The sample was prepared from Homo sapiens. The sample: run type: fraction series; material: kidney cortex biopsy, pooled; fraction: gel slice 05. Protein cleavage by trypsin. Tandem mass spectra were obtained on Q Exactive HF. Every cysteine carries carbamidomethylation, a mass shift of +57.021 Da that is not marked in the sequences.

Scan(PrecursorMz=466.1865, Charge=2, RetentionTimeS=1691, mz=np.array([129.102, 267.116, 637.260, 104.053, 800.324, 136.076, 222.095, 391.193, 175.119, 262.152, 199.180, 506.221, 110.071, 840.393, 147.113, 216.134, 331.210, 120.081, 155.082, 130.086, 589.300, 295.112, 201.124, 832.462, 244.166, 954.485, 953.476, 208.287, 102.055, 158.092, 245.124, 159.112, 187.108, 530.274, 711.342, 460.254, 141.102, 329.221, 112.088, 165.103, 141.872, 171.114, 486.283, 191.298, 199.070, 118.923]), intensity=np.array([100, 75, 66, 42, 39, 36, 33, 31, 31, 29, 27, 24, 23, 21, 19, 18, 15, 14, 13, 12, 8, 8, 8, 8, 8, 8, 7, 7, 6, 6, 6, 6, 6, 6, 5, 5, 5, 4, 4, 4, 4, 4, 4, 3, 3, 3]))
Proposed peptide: MYMDESR (0.99)
Modifications: none
Chemical formula: C37H58N10O14S2
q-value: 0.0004
Species: Homo sapiens
Fragment ions:
267.116: a2
637.260: y5
104.053: imm M
800.324: y6
136.076: imm Y
391.193: y3
175.119: y1
262.152: y2
506.221: y4
295.112: b2
102.055: imm E
158.092: y1-NH3
245.124: y2-NH3
112.088: imm R-NH3
Likely co-fragmented peptide: IISKIENHEGVR, 3+, precursor 465.60. Ions: y3 331.210, y4 460.254, y7 840.393, y8 953.476